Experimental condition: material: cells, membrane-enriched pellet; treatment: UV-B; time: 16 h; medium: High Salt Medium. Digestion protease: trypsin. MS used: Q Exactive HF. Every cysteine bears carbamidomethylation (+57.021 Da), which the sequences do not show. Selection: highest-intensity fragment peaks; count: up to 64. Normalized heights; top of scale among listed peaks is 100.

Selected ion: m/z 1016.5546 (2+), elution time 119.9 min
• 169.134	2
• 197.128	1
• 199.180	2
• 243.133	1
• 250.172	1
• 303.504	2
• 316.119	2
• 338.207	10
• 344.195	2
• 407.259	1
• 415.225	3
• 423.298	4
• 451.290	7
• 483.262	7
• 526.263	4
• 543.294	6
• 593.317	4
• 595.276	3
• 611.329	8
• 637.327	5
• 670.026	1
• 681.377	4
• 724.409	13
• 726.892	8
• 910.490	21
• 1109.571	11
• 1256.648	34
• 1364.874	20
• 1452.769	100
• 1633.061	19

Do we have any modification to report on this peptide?
Yes, it carries cyclisation to pyroglutamate on the N-terminus.

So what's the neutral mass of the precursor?
Using (m/z − 1.00728) × 2, the mass is 2031.095 Da.

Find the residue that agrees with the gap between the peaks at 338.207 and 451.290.
They sit 113.083 apart, and that matches leucine or isoleucine (L/I) (residue mass 113.084).

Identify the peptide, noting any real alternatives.
(pyro)-QILIEPVFAQWIQAAHGK (0.99)

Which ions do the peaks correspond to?
1452.77: y13
1256.65: y11
910.49: y8
724.41: y7
1109.57: y10
338.21: b3
611.33: y6
726.89: y13++
451.29: b4
483.26: y5
543.29: internal PVFAQ
423.30: a4
344.20: internal PVF
243.13: internal IE
197.13: a2

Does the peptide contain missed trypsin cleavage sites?
Count: 0.

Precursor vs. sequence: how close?
Expected m/z 1016.5544; deviation +0.2 ppm.